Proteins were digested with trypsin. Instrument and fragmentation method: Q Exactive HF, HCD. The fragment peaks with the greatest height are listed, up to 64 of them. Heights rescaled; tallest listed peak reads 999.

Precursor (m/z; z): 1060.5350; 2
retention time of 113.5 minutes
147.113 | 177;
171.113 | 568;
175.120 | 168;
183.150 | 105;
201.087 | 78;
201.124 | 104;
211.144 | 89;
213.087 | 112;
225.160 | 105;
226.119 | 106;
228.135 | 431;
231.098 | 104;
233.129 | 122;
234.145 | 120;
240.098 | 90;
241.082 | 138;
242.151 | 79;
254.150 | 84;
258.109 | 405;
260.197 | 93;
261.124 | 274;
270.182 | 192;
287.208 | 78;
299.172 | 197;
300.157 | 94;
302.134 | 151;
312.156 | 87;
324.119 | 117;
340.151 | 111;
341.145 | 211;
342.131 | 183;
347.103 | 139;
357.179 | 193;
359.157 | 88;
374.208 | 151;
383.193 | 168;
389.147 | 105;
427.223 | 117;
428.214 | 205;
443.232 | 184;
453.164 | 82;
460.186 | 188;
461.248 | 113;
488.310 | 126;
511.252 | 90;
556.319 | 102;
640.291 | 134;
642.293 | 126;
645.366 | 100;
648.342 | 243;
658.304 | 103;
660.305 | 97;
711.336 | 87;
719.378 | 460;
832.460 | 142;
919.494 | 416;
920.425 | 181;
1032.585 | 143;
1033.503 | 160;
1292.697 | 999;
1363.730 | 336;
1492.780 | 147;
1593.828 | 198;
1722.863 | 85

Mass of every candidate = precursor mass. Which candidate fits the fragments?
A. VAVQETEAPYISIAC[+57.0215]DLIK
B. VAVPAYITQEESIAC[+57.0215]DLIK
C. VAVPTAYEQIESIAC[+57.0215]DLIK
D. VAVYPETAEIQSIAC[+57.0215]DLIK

A. Matches among the b and y ions: 15 for A, 9 for B, 9 for C and 9 for D.

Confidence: 0.99
Peak identities: 147.113 = y1, 171.113 = b2, 260.197 = y2, 270.182 = b3, 299.172 = int AVQ, 302.134 = int TEA, 341.145 = int QET-H2O, 347.103 = int AC[+57.0215]D, 357.179 = int VQE, 359.157 = int QET, 374.208 = int PYI, 428.214 = int AVQE, 460.186 = int IAC[+57.0215]D, 488.310 = y4, 645.366 = int PYISIA, 648.342 = y5, 719.378 = y6, 832.460 = y7, 919.494 = y8, 1032.585 = y9, 1292.697 = y11, 1363.730 = y12, 1492.780 = y13, 1593.828 = y14, 1722.863 = y15